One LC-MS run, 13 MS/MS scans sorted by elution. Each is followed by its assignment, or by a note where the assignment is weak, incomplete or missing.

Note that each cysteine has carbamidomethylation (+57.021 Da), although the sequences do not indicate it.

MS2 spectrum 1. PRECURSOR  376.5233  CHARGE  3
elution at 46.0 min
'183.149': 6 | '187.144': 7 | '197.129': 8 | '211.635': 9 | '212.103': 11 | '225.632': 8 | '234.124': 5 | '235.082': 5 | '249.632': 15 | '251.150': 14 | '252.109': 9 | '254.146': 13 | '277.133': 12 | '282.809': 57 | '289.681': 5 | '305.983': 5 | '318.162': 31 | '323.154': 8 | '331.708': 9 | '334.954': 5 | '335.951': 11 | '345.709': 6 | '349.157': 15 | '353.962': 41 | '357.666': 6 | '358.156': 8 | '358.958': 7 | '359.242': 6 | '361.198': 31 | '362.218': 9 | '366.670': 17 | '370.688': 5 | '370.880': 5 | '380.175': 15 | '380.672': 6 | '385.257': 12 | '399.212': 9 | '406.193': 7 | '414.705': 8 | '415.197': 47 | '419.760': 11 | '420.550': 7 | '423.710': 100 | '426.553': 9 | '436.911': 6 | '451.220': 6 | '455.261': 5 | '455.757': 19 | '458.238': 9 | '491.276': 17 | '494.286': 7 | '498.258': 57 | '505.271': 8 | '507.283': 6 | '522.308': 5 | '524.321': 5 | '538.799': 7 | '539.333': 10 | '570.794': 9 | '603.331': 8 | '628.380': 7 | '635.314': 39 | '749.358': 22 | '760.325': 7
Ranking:
  [-17.0265]-QGLPNHHWR [99%]
Modified residues: cyclisation to pyroglutamate on the N-terminus; Precursor mass error: +5.3 ppm; Protein match: Myotubularin (MTM1, Q13496); Position in protein: 176-184; Protein's organism: Homo sapiens; Neutral mass: 1126.548 Da
Interpreted peaks: {"423.71": "y6++", "498.26": "y3", "282.81": "y6+++", "415.20": "y6-NH3++", "635.31": "y4", "318.16": "y4++", "361.20": "y2", "749.36": "y5", "366.67": "y5-NH3++", "249.63": "y3++", "212.10": "PN internal", "252.11": "NH internal"}

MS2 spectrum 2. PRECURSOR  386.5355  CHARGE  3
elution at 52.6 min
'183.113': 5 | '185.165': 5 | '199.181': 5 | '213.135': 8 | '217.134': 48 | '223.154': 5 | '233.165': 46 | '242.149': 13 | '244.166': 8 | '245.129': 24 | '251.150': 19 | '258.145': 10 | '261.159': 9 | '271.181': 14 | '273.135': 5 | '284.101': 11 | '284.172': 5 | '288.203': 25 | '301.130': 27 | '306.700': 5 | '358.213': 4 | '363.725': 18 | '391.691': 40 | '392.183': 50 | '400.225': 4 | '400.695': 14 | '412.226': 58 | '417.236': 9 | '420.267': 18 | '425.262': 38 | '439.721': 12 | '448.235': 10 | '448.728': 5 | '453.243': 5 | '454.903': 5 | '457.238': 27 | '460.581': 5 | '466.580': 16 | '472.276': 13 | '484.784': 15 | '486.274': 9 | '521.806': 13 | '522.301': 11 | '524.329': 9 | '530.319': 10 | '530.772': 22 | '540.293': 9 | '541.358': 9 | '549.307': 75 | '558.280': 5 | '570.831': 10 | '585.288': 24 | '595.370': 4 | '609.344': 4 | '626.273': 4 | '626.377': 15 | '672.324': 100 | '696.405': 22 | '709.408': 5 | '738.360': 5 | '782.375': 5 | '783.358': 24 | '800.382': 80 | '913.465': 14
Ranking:
  PFLQSCHLR [99%]
Modified residues: only the fixed ones; Precursor mass error: +3.0 ppm; Protein match: Cyanocobalamin reductase / alkylcobalamin dealkylase (MMACHC, Q9Y4U1); Position in protein: 65-73; Protein's organism: Homo sapiens; Neutral mass: 1156.585 Da
Interpreted peaks: {"672.32": "y5", "800.38": "y6", "392.18": "y6-NH3++", "217.13": "a2", "233.17": "FL-CO internal", "391.69": "y6-H2O++", "425.26": "y3", "457.24": "y7++", "288.20": "y2", "783.36": "y6-NH3", "585.29": "y4", "245.13": "b2", "530.77": "y8++", "251.15": "HL internal", "913.47": "y7", "400.70": "y6++", "242.15": "LQ internal", "448.24": "y7-H2O++", "486.27": "b4", "261.16": "FL internal", "213.14": "y3++", "448.73": "y7-NH3++", "223.15": "HL-CO internal", "782.38": "y6-H2O", "358.21": "b3"}

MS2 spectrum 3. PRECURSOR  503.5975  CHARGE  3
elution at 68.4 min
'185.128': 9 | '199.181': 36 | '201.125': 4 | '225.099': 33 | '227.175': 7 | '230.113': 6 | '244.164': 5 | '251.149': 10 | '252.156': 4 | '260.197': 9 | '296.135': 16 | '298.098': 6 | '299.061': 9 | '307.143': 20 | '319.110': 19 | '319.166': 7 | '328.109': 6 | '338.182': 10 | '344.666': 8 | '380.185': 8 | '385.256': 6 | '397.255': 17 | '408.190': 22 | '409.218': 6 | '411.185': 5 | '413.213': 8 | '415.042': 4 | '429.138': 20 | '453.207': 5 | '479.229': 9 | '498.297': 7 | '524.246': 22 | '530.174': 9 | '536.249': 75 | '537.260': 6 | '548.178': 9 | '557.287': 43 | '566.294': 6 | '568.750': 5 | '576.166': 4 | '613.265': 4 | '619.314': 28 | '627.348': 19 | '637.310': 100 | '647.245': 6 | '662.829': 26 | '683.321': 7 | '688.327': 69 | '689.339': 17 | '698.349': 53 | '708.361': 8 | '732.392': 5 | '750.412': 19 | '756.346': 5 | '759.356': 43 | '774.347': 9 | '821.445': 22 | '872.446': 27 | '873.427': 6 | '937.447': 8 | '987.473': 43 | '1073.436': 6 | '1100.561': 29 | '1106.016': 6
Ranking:
  LASHLN[+0.9840]LAMCHLK [99%]
Modified residues: deamidation on N6; Precursor mass error: +4.5 ppm; Protein match: Peptidyl-prolyl cis-trans isomerase FKBP4 (FKBP4, Q02790); Position in protein: 319-331; Protein's organism: Homo sapiens; Neutral mass: 1507.771 Da
Interpreted peaks: {"688.33": "y5", "698.35": "y12++", "557.29": "y4", "987.47": "y8", "759.36": "y6", "225.10": "SH internal", "1100.56": "y9", "619.31": "y10++", "872.45": "y7", "662.83": "y11++", "821.45": "b8", "429.14": "MCH internal", "750.41": "b7", "689.34": "y12-H2O++", "397.26": "y3", "296.14": "ASH internal", "251.15": "HL internal", "338.18": "SHL internal", "185.13": "b2", "260.20": "y2", "380.19": "y6++", "413.21": "y10+++", "344.67": "y5++", "319.17": "b6++", "298.10": "CH internal", "409.22": "b4", "453.21": "SHLN[+0.9840] internal", "732.39": "b7-H2O", "244.16": "a3"}

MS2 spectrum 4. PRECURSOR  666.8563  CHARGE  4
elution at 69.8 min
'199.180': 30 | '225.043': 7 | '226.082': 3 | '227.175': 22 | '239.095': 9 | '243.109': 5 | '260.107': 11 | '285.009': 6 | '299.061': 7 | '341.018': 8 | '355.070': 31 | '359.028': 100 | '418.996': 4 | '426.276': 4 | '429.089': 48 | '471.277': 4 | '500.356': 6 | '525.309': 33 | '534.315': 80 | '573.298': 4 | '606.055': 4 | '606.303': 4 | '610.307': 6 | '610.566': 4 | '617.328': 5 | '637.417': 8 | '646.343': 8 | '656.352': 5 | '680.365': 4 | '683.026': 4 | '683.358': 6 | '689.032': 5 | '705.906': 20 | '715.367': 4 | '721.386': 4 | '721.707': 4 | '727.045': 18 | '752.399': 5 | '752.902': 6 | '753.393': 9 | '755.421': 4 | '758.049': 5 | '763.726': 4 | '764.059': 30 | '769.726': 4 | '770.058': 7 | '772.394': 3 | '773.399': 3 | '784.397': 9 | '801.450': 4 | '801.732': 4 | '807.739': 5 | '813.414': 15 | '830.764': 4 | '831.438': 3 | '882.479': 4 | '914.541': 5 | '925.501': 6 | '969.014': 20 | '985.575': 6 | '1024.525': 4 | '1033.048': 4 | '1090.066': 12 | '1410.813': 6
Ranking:
  LLMQNQSSTNHPGASIALSRPSLNK [90%]
Modified residues: none; Precursor mass error: +5.5 ppm; Protein match: SOSS complex subunit C (INIP, Q9NRY2); Position in protein: 29-53; Protein's organism: Homo sapiens; Neutral mass: 2663.396 Da
Interpreted peaks: {"199.18": "a2", "227.18": "b2", "705.91": "y14++", "969.01": "y19++", "727.05": "y21+++", "813.41": "y23+++", "1090.07": "y21++", "646.34": "y19+++", "770.06": "y22+++ isotope", "610.31": "y23++++", "985.58": "y9", "1410.81": "y14", "925.50": "y18++", "689.03": "y20+++", "914.54": "y8", "617.33": "y18+++", "1024.53": "y20-NH3++", "769.73": "y22+++", "801.45": "y7", "1033.05": "y20++"}

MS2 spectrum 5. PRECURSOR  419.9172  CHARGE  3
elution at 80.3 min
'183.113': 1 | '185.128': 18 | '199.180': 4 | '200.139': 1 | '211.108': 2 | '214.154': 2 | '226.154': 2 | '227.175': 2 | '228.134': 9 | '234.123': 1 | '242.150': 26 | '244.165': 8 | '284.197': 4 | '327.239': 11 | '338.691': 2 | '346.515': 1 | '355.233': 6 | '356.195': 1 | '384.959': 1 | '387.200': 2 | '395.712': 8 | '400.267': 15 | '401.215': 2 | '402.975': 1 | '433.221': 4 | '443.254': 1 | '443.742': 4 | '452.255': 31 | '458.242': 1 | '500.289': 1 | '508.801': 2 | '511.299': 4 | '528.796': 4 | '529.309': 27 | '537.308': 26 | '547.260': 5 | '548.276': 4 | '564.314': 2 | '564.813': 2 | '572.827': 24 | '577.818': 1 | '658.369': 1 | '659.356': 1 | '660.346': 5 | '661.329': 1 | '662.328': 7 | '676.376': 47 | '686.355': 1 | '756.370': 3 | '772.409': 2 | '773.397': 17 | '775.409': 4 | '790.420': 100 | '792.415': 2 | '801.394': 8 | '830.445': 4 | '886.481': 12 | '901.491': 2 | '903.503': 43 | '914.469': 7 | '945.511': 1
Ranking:
  LAGIINFQ[+0.9840]RPK [99%]
Modified residues: deamidation on Q8; Precursor mass error: +4.5 ppm; Protein match: 26S proteasome non-ATPase regulatory subunit 12 (PSMD12, O00232); Position in protein: 409-419; Protein's organism: Homo sapiens; Neutral mass: 1256.730 Da
Interpreted peaks: {"790.42": "y6", "676.38": "y5", "903.50": "y7", "452.26": "y7++", "529.31": "y4", "537.31": "y9++", "242.15": "b3", "572.83": "y10++", "185.13": "b2", "773.40": "y6-NH3", "400.27": "y3", "886.48": "y7-NH3", "327.24": "a4", "228.13": "IN internal", "395.71": "y6++", "244.17": "y2", "355.23": "b4", "547.26": "NFQ[+0.9840]R internal", "433.22": "FQ[+0.9840]R internal", "284.20": "GII internal", "199.18": "II-CO internal", "443.74": "y7-NH3++", "528.80": "y9-NH3++", "511.30": "y4-H2O", "214.15": "a3", "338.69": "y5++", "387.20": "y6-NH3++", "564.81": "y10-NH3++ isotope", "227.18": "II internal", "226.15": "y2-H2O", "508.80": "y8++", "564.31": "y10-NH3++", "659.36": "y5-NH3", "200.14": "IN-CO internal", "500.29": "y8-NH3++"}

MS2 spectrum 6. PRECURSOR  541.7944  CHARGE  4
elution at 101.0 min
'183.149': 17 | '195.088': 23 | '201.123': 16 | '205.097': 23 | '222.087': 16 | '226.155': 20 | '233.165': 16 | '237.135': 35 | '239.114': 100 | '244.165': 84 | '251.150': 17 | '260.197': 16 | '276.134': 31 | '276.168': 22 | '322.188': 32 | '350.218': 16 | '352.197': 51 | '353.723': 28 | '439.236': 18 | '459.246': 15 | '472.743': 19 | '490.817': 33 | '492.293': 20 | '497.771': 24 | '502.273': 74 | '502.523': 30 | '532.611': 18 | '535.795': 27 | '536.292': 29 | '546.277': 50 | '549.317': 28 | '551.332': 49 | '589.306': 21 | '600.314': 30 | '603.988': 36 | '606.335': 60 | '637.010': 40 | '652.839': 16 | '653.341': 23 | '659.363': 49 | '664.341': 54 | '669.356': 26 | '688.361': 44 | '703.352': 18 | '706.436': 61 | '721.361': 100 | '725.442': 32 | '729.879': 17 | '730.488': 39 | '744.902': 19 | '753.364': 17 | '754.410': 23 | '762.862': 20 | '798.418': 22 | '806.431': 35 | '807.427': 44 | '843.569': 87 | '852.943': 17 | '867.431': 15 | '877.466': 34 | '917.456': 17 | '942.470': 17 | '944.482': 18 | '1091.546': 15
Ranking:
  TGPVTLHTQTAIHFAEQ[+0.9840]IAK [98%]
Modified residues: deamidation on Q17; Precursor mass error: +7.4 ppm; Protein match: RNA 3'-terminal phosphate cyclase (RTCA, O00442); Position in protein: 314-333; Protein's organism: Homo sapiens; Neutral mass: 2163.148 Da
Interpreted peaks: {"721.36": "y13-NH3++", "502.27": "b14+++", "606.34": "y11-H2O++", "352.20": "TLH internal", "688.36": "y19+++", "807.43": "b8", "637.01": "y17+++", "603.99": "y16+++", "322.19": "AIH internal", "669.36": "y18+++", "798.42": "y14++", "472.74": "y8++", "944.48": "y8", "532.61": "y14+++", "917.46": "b17++", "852.94": "b16++", "729.88": "y13++", "201.12": "y2-NH3", "459.25": "b9-H2O++"}

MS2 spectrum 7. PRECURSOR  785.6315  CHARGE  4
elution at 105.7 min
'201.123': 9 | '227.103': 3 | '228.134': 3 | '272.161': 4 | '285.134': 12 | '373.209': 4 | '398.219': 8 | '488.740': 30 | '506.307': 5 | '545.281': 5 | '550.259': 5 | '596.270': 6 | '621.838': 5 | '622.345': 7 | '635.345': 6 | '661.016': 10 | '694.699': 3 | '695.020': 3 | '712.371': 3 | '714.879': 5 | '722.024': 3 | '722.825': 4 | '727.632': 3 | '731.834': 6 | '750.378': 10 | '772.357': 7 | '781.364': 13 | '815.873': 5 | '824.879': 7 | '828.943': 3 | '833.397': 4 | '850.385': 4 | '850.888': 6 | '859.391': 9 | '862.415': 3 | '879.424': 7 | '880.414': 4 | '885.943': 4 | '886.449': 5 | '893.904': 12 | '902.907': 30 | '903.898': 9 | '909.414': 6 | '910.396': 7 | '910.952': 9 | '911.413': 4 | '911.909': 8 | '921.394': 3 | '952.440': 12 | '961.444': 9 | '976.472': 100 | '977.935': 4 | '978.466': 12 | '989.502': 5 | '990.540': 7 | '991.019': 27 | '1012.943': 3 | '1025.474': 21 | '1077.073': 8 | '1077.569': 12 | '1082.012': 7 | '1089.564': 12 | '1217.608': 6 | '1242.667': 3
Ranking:
  FHIYNGTRPCESVSSSVQLPEDELFAR selected as M+1 [90%]
Modified residues: only the fixed ones; Protein match: Ubiquitin carboxyl-terminal hydrolase 9X (USP9X, Q93008); Position in protein: 184-210; Protein's organism: Homo sapiens; Neutral mass: 3138.497 Da (M+1 peak)
Interpreted peaks: {"976.47": "y8", "902.91": "b16-H2O++", "488.74": "y8++", "1025.47": "b18++", "781.36": "b13++", "285.13": "b2", "1089.56": "y9", "952.44": "b17-H2O++", "750.38": "y6", "961.44": "b17++", "859.39": "b15-H2O++", "911.91": "b16++", "398.22": "b3", "1082.01": "b19++", "824.88": "b14++", "772.36": "b13-H2O++", "879.42": "y7", "731.83": "b12++", "1217.61": "y10", "635.35": "y5", "545.28": "y9++", "815.87": "b14-H2O++", "550.26": "b14+++", "989.50": "b8", "506.31": "y4", "722.83": "b12-H2O++", "833.40": "b7", "227.10": "PE internal", "228.13": "VQ internal"}

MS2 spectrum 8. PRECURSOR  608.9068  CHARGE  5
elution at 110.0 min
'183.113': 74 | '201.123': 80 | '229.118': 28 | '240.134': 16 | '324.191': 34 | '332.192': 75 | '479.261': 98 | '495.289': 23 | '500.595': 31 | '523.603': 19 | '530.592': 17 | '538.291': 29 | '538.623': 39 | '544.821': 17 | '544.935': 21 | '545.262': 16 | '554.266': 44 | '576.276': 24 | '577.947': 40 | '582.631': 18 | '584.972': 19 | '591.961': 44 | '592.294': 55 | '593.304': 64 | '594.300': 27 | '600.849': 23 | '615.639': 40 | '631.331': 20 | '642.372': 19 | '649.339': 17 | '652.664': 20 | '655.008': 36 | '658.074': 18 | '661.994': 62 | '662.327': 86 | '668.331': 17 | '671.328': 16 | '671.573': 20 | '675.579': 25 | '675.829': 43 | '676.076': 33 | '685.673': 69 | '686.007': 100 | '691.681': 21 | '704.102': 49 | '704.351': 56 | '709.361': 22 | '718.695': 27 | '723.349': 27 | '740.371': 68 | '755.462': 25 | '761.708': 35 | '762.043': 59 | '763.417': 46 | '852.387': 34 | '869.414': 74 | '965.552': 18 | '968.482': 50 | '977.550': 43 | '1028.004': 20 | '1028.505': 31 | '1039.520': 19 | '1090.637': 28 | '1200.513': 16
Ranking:
  EVLAGRPLFPHVLCHN[+0.9840]CAVEFNFGQK [75%]
  EVLAGRPLFPHVLCHNCAVEFNFGQK selected as M+1 [10%]
Either deamidation, or the instrument picked a heavier isotope.
Protein match: Heterogeneous nuclear ribonucleoprotein U (HNRNPU, Q00839); Position in protein: 437-462; Protein's organism: Homo sapiens; Neutral mass: 3039.498 Da
Interpreted peaks, taking the likeliest candidate: {"479.26": "y4", "201.12": "a2", "332.19": "y3", "869.41": "y7", "740.37": "y6", "593.30": "y5", "968.48": "y8", "852.39": "y7-NH3", "324.19": "b3-H2O", "1028.51": "b18-NH3++", "229.12": "b2", "723.35": "y6-NH3", "576.28": "y5-NH3", "691.68": "b18+++", "1028.00": "b18-H2O++", "1039.52": "y9", "965.55": "b9-H2O", "240.13": "y4++"}

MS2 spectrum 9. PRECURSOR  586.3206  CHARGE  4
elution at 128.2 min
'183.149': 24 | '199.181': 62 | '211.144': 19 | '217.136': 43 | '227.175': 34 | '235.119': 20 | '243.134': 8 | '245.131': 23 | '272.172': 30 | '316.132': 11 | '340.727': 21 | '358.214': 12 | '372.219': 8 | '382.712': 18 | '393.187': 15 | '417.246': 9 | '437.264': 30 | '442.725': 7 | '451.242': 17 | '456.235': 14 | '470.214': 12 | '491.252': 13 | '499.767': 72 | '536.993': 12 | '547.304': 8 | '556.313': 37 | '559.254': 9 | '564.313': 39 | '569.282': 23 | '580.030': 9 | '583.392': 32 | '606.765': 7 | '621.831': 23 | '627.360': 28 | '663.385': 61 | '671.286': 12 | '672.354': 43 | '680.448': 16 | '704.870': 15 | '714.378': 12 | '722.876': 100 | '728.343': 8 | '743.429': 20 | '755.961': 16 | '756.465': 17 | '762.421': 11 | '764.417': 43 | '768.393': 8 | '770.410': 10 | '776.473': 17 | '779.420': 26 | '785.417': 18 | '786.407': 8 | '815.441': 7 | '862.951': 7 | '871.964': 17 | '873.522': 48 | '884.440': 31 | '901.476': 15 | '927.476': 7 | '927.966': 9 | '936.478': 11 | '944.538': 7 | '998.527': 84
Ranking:
  LLMLQ[+0.9840]NALTTMLPHHAGLNPR [85%]
  LLMLQN[+0.9840]ALTTMLPHHAGLNPR [10%]
Same sequence; the site is what is uncertain.
Modified residues: deamidation on Q5; Precursor mass error: +5.7 ppm; Protein match: Cleavage and polyadenylation specificity factor subunit 1 (CPSF1, Q10570); Position in protein: 1359-1379; Protein's organism: Homo sapiens; Neutral mass: 2341.253 Da
Interpreted peaks, taking the likeliest candidate: {"722.88": "y13++", "998.53": "y9", "499.77": "y9++", "199.18": "a2", "764.42": "y7", "672.35": "y12++", "217.14": "LM-CO internal", "227.18": "b2", "884.44": "y8-NH3", "272.17": "y2", "627.36": "y6", "779.42": "y14++", "183.15": "LP-CO internal", "245.13": "LM internal", "621.83": "y11++", "235.12": "PH internal", "211.14": "LP internal", "785.42": "b7", "382.71": "y7++", "451.24": "y8++", "871.96": "y16++", "901.48": "y8", "491.25": "y9-NH3++", "714.38": "b6", "358.21": "b3", "936.48": "y17++", "770.41": "y14-H2O++", "927.97": "y17-NH3++", "243.13": "LQ[+0.9840] internal", "768.39": "b7-NH3", "927.48": "y17-H2O++", "862.95": "y16-H2O++", "442.73": "y8-NH3++"}

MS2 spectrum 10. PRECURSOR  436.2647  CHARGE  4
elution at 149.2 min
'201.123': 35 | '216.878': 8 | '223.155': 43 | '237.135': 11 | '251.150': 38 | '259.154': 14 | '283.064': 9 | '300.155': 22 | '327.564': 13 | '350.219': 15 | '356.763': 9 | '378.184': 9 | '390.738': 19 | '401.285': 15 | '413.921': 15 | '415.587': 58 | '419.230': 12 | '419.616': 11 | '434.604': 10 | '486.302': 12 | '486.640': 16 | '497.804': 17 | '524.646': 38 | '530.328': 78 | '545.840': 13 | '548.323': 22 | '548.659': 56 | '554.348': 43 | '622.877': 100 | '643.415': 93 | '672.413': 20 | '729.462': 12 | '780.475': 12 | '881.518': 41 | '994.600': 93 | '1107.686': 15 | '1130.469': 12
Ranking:
  VADLVHILTHLQ[+0.9840]LLR [99%]
Modified residues: deamidation on Q12; Precursor mass error: +2.7 ppm; Protein match: Interleukin-1 receptor-associated kinase 1 (IRAK1, P51617); Position in protein: 80-94; Protein's organism: Homo sapiens; Neutral mass: 1741.030 Da
Interpreted peaks: {"622.88": "y10++", "643.42": "y5", "994.60": "y8", "530.33": "y4", "415.59": "y10+++", "223.16": "HI-CO internal", "554.35": "y9++", "881.52": "y7", "524.65": "y13+++", "251.15": "HI internal", "300.16": "ADL internal", "548.32": "y14+++", "672.41": "y11++", "390.74": "y6++", "497.80": "y8++", "486.64": "y12+++ isotope", "401.29": "y3", "1107.69": "y9", "350.22": "LVH internal", "545.84": "y9-NH3++", "780.48": "y6", "486.30": "y12+++", "237.14": "VH internal"}

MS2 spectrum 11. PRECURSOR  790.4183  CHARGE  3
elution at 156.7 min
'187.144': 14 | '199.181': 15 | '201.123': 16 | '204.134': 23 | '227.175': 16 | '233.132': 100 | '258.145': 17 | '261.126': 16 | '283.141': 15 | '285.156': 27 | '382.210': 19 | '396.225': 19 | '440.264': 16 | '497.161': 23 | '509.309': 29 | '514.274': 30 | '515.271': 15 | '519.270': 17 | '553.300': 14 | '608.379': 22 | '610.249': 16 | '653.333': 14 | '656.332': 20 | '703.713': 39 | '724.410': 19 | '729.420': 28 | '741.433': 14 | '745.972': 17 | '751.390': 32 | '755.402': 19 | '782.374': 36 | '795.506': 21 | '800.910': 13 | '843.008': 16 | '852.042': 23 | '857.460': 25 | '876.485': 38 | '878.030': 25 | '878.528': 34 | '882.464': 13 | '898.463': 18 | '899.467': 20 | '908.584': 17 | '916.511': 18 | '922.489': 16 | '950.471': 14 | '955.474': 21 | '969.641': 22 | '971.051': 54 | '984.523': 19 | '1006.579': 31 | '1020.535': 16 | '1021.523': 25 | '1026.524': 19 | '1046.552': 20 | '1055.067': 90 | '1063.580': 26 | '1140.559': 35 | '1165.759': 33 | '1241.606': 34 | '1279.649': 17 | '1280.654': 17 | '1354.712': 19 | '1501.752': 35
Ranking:
  M[+15.9949]LPAGGILVFLTGQAEVHALCR [90%]
Modified residues: oxidation on M1; Precursor mass error: -2.7 ppm; Protein match: Probable ATP-dependent RNA helicase DHX37 (DHX37, Q8IY37); Position in protein: 466-487; Protein's organism: Homo sapiens; Neutral mass: 2368.233 Da
Interpreted peaks: {"233.13": "a2", "1055.07": "y20++", "703.71": "y20+++", "1501.75": "y13", "1140.56": "y10", "1241.61": "y11", "751.39": "y13++", "509.31": "PAGGIL internal", "857.46": "y15++", "955.47": "y8", "656.33": "b7", "1046.55": "y20-NH3++", "396.23": "PAGGI internal", "755.40": "y6", "1354.71": "y12", "519.27": "y4", "261.13": "b2", "283.14": "PAGG internal", "800.91": "y14++"}

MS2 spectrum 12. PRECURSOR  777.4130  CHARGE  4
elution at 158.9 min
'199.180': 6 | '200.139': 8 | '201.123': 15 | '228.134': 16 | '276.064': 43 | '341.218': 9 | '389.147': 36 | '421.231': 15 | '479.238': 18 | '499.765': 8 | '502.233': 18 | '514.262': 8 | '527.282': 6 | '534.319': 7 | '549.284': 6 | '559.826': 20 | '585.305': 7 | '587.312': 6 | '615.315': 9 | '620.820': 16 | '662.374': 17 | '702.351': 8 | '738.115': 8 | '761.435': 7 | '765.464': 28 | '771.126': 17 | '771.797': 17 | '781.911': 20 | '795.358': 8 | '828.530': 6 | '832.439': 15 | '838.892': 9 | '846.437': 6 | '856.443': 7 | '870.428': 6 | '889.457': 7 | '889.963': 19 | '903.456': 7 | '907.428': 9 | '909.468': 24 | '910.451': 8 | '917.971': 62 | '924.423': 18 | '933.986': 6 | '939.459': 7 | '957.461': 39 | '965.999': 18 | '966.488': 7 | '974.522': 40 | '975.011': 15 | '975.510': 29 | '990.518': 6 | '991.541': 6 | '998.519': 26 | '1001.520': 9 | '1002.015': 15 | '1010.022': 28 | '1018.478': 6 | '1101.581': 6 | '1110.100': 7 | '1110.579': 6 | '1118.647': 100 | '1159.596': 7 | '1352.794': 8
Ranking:
  CN[+0.9840]LLLSSVSIALGNTGCQVPLFVQIHHK [99%]
Modified residues: deamidation on N2; Precursor mass error: +4.0 ppm; Protein match: Rab3 GTPase-activating protein catalytic subunit (RAB3GAP1, Q15042); Position in protein: 145-172; Protein's organism: Homo sapiens; Neutral mass: 3105.623 Da
Interpreted peaks: {"1118.65": "y9", "917.97": "y16++", "276.06": "b2", "974.52": "y17++", "957.46": "b9-H2O", "389.15": "b3", "1010.02": "y18++", "909.47": "y16-NH3++", "781.91": "y13++", "559.83": "y9++", "502.23": "b4", "966.00": "y17-NH3++", "662.37": "y5", "228.13": "QV internal", "201.12": "LS internal", "421.23": "y3", "1002.02": "y18-NH3++ isotope", "832.44": "y14++", "1001.52": "y18-NH3++", "341.22": "VQI internal", "615.32": "b5", "200.14": "QV-CO internal", "702.35": "b6", "761.44": "y6", "889.46": "y15++", "534.32": "y4", "1110.10": "y20++", "1159.60": "b11", "1101.58": "y20-NH3++", "870.43": "b8-H2O"}

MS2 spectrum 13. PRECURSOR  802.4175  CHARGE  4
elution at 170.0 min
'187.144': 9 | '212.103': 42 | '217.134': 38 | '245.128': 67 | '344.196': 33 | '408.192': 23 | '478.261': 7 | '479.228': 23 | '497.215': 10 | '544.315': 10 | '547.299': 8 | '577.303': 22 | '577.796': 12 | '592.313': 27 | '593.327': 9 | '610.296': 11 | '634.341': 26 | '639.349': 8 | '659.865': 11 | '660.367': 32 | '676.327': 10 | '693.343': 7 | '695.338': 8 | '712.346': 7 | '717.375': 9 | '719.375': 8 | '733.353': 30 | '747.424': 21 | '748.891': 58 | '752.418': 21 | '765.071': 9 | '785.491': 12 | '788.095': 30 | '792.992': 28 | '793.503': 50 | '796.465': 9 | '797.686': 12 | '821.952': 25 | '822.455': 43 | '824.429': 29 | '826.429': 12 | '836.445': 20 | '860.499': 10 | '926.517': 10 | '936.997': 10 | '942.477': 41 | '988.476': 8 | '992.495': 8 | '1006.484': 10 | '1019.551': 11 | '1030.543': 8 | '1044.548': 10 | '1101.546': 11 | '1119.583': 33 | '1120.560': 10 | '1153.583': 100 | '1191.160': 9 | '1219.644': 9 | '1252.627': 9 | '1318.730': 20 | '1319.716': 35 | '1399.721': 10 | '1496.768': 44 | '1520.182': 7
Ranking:
  GAALSQTTEFLPFYALPFVPNPMVHPSFK [90%]
Modified residues: none; Precursor mass error: +3.1 ppm; Protein match: LisH domain-containing protein ARMC9 (ARMC9, Q7Z3E5); Position in protein: 136-164; Protein's organism: Homo sapiens; Neutral mass: 3205.641 Da
Interpreted peaks: {"1153.58": "y10", "748.89": "y13++", "1496.77": "y13", "942.48": "y8", "344.20": "PFV internal", "1119.58": "b11", "592.31": "PFYAL internal", "479.23": "PFYA internal", "408.19": "PFY internal", "577.30": "y10++", "826.43": "y21+++", "1101.55": "b11-H2O", "1044.55": "y18++", "1006.48": "b10", "1399.72": "y12", "676.33": "PNPMVH internal", "1252.63": "y11", "988.48": "b10-H2O", "478.26": "y4"}

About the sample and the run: Sample species: Homo sapiens. The sample: run type: fraction series; material: cell lysate tryptic digest; method: 2D SCX-RP UHPLC-MS/MS, long gradients; fraction: SCX 500 mM salt step. Proteins were proteolysed with trypsin. For these spectra the fragmentation method was HCD.